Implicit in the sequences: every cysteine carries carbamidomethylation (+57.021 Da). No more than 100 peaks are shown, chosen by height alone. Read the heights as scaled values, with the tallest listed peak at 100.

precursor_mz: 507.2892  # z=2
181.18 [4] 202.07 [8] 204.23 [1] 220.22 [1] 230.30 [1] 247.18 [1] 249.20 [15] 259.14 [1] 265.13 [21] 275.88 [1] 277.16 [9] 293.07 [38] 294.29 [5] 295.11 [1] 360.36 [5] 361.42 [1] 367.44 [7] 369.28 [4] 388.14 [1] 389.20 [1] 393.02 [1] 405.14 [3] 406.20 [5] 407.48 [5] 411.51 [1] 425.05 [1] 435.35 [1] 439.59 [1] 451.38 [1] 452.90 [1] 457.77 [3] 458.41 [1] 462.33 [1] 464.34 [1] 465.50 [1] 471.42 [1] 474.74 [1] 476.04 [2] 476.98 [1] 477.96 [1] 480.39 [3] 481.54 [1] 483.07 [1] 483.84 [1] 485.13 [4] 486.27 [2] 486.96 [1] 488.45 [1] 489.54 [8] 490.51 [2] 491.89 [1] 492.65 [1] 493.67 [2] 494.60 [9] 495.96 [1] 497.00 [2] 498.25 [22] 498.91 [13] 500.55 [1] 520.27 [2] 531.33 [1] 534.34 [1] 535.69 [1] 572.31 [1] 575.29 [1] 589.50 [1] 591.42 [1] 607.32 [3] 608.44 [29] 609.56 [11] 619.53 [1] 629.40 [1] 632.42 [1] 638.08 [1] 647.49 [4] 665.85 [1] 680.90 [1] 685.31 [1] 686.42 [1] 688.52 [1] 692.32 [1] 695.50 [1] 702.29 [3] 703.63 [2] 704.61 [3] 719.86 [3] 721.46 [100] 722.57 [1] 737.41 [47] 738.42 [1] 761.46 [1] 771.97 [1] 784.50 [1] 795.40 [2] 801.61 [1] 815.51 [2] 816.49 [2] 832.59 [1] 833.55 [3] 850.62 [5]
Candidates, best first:
  YEINSLIR[Label:13C(6)], 99%
Modifications: a heavy SILAC label on R8 | Calculated monoisotopic mass: 1012.5649 Da | Precursor mass error: -1.0 ppm | Share of listed intensity explained: 55% | Cleavages seen: 6 of 7 | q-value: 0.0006 | Protein match: Versican core protein (Vcan, Q62059) | Observed mass: 1012.564 Da
Interpreted peaks:
181.18 → y1
265.13 → a2
277.16 → y2-17
293.07 → b2
294.29 → y2
406.20 → b3
407.48 → y3
498.25 → precursor-18^2+
607.32 → b5
608.44 → y5
609.56 → y5 13C
721.46 → y6
722.57 → y6 13C
816.49 → b7-17
850.62 → y7

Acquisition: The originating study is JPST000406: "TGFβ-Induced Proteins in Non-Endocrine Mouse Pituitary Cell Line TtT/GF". Organism(s): Mus musculus. Sample details: strain: TtT/GF; material: cultured cells; silac mix: vehicle (light) and SB431542 TGFβ receptor I inhibitor (heavy); fraction: fraction 8. Enzyme: trypsin. MS used: LTQ Orbitrap. Fragment masses are of low resolution, good to about 0.5 m/z.